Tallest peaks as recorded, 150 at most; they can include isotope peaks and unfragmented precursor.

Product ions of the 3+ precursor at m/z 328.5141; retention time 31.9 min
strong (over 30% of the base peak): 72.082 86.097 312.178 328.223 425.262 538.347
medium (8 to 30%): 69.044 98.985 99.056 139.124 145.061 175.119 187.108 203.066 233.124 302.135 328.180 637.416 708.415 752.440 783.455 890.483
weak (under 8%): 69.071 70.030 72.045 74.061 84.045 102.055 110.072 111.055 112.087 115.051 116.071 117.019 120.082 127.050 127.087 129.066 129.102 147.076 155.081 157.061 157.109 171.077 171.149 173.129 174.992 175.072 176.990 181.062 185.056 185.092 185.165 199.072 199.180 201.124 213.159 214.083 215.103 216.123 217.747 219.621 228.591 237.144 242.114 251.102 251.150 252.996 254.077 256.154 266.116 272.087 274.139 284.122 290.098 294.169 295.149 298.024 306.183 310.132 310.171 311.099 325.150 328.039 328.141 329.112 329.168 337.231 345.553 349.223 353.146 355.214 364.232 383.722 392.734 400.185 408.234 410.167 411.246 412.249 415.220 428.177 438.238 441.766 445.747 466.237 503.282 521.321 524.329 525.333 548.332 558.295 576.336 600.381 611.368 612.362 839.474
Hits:
#1 GSSDVIIHR (99%)
Mods: none
Formula: C41H70N14O14
Monoisotopic mass: 982.5196 Da
Error: +0.9 ppm
Bonds covered: 7 of 8
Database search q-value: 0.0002
From protein: PHD and RING finger domain-containing protein 1 (PHRF1, Q9P1Y6)
Position in protein: 519-527
Measured neutral mass: 982.520 Da
Peaks accounted for: 175.119: y1; 312.178: y2; 425.262: y3; 538.347: y4; 637.416: y5; 752.440: y6; 839.474: y7; 145.061: b2; 157.109: y1-H2O; 294.169: y2-H2O; 295.149: y2-NH3; 408.234: y3-NH3; 521.321: y4-NH3; 127.050: b2-H2O; 214.083: b3-H2O; 428.177: b5-H2O; 147.076: SS-CO internal; 157.061: SS-H2O internal; 175.072: SS internal; 185.056: SD-H2O internal; 185.165: VI-CO internal; 187.108: DV-CO internal; 203.066: SD internal; 213.159: VI internal; 215.103: DV internal; 251.150: IH internal; 272.087: SSD-H2O internal; 284.122: SDV-H2O internal; 290.098: SSD internal; 302.135: SDV internal; 364.232: IIH internal; 415.220: SDVI internal; 72.082: imm. V; 86.097: imm. L/I; 110.072: imm. H; 112.087: imm. R-NH3

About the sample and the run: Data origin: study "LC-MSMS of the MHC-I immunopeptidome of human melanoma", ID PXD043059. Species: Homo sapiens. Recorded for this sample: extract: MHC class I immunoprecipitated peptides. A protease was not used on the sample before the peptides were measured. Measurements were performed with orbitrap as the instrument.